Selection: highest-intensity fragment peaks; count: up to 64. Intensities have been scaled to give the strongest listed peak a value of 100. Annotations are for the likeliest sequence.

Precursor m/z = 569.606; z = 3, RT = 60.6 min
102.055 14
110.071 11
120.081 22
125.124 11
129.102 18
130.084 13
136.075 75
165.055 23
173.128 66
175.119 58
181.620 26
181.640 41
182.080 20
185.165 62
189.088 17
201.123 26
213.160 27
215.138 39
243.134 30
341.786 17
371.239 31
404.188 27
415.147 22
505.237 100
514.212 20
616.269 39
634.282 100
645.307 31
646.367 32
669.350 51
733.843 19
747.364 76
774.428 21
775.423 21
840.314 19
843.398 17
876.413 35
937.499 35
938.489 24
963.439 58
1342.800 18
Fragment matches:
ion	m/z
y1	175.119
y3	404.188
y4	505.237
y5	634.282
y6	747.364
y7	876.413
y8	963.439
b2	213.160
b6	645.307
y5-H2O	616.269
a2	185.165
internal EL-CO	215.138
internal EL	243.134
imm(E)	102.055
Likeliest peptide: LVSDTEVSELETNDR, 99%
Modified residues: none
Monoisotopic mass: 1705.8006 Da
Share of listed intensity explained: 49%
Bonds covered: 9 of 14
Precursor neutral mass: 1705.796 Da

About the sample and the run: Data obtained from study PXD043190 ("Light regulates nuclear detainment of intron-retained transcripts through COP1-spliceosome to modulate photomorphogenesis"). Derived from Arabidopsis thaliana. Conditions of this sample: genotype: DCS2 overexpression (YFP tag); treatment: immunoprecipitation bait DCS2 (YFP tag). The sample was digested using trypsin. Peptides were fragmented with HCD and the spectra were recorded on Orbitrap Fusion.